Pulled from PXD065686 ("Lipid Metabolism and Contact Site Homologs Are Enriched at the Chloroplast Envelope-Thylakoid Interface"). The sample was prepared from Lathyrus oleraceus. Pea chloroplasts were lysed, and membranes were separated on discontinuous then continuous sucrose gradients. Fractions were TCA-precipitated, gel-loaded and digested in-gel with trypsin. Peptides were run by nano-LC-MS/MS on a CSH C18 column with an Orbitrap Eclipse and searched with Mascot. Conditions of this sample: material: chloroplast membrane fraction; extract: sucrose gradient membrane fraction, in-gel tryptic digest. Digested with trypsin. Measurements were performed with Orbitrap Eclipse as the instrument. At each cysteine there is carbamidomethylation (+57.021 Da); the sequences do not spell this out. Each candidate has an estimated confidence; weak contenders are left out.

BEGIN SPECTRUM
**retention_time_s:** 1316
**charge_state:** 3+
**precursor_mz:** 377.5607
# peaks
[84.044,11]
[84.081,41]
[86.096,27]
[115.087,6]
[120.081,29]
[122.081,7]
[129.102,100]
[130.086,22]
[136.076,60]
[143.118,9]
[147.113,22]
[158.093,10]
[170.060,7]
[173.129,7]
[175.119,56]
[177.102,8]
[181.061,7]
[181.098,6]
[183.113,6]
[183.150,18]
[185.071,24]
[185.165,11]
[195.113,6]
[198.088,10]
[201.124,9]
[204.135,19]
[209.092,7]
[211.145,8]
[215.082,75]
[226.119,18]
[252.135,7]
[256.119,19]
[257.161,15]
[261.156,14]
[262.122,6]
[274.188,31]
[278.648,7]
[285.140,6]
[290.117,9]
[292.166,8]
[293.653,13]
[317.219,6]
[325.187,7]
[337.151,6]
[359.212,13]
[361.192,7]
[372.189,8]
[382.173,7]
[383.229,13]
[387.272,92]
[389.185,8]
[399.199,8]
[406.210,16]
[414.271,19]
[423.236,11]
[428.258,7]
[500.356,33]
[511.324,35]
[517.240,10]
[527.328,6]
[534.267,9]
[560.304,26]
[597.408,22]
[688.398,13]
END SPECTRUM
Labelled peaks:
  84.044 imm. Q-NH3
  84.081 imm. K-NH3
  86.096 imm. L/I
  136.076 imm. Y
  158.093 y1-NH3
  175.119 y1
  257.161 y2-NH3
  274.188 y2
  292.166 b2
  387.272 y3
  389.185 b3-NH3
  406.210 b3
  500.356 y4
  517.240 b4-NH3
  534.267 b4
  597.408 y5
Ranking:
* YKNQPLIVR [very high, 98%]
Monoisotopic mass: 1129.6608 Da
Precursor mass error: -0.4 ppm
Share of listed intensity explained: 39%
Backbone bonds with an ion: 7 of 8
From protein: Bifunctional aspartokinase/homoserine dehydrogenase 1 (KIW84_071920, A0A9D4ZWH6)
Residues: 880-888
Neutral mass: 1129.660 Da
Stretches of unproven order: Y1-K2